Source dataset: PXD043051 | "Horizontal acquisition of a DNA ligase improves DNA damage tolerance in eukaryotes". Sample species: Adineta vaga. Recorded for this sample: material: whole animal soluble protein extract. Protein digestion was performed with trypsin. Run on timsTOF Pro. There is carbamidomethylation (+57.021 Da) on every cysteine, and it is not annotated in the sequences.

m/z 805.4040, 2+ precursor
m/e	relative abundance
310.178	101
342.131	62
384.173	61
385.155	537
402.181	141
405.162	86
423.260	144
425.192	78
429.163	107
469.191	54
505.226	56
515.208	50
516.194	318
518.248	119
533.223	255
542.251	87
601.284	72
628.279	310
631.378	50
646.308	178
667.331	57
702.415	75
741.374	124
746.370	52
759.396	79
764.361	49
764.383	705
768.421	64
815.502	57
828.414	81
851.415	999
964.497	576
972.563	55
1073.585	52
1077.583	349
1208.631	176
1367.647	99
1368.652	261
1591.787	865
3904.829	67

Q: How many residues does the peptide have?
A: Its length is 13 residues.

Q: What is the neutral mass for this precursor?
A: The calculation (m/z − 1.00728) × 2 returns 1608.793 Da.

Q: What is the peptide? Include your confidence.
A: QLCMLLSPEDIYK
Match probability: 99%
Next best: nothing close

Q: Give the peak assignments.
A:
  310.18 y2
  342.13 internal PED
  384.17 b3-H2O
  385.16 b3-NH3
  402.18 b3
  405.16 internal LCM
  423.26 y3
  429.16 internal SPED
  505.23 a4
  515.21 b4-H2O
  516.19 b4-NH3
  518.25 internal LCML
  533.22 b4
  646.31 b5
  667.33 y5
  741.37 y12^2+
  746.37 y6-H2O
  759.40 b6
  764.38 y6
  828.41 b7-H2O
  851.42 y7
  964.50 y8
  1077.58 y9
  1208.63 y10
  1368.65 y11